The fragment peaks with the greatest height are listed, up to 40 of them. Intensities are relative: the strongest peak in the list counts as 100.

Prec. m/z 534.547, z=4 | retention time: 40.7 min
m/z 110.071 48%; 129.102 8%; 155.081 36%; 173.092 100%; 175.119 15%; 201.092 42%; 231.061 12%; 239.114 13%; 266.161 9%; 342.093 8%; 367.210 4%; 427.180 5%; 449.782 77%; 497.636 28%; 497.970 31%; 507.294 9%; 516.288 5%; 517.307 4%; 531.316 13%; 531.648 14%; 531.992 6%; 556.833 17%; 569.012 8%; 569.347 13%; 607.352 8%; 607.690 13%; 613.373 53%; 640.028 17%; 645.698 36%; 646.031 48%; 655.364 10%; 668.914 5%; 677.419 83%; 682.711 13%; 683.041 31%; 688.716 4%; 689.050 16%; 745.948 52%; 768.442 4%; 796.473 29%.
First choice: AEDDLTHKLVDIIRINNR (near certain)
Modifications: none
Calculated mass: 2134.1495 Da
Share of listed intensity explained: 81%
Backbone bonds with an ion: 13 of 17
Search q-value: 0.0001
Residues the ladder does not order: I12-R14, I15-N17
Fragment matches:
| m/z | ion |
|---|---|
| 175.119 | y(1) +R |
| 516.288 | y(4) +INN |
| 449.782 | y(7)²⁺ +IIR |
| 507.294 | y(8)²⁺ +D |
| 556.833 | y(9)²⁺ +V |
| 613.373 | y(10)²⁺ +L |
| 677.419 | y(11)²⁺ +K |
| 745.948 | y(12)²⁺ +H |
| 497.636 | y(12)³⁺ |
| 796.473 | y(13)²⁺ +T |
| 531.316 | y(13)³⁺ |
| 569.012 | y(14)³⁺ +L |
| 607.352 | y(15)³⁺ +D |
| 645.698 | y(16)³⁺ +D |
| 688.716 | y(17)³⁺ +E |
| 655.364 | y(5)-NH3 |
| 768.442 | y(6)-NH3 |
| 668.914 | y(11)-NH3²⁺ |
| 173.092 | a(2) |
| 231.061 | int DD |
| 239.114 | int TH |
| 266.161 | int HK |
| 367.210 | int THK |
| 110.071 | immonium H |
| 497.970 | y(12)³⁺+i |
| 531.648 | y(13)³⁺+i |
| 569.347 | y(14)³⁺+i |
| 607.690 | y(15)³⁺+i |
| 646.031 | y(16)³⁺+i |

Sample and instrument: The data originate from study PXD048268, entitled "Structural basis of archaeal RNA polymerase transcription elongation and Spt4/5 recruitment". Sample source (organism): Pyrococcus furiosus. Experimental condition: material: His-tag affinity eluate from cell lysate; genotype: His-tagged rpoD (RNA polymerase subunit D); treatment: pulldown bait: His-tagged RNA polymerase; time: 12 hours growth; medium: half-strength SME with yeast extract, peptone, pyruvate; setting: 95 °C, anaerobic. Digest: trypsin. Acquisition instrument: Q Exactive HF.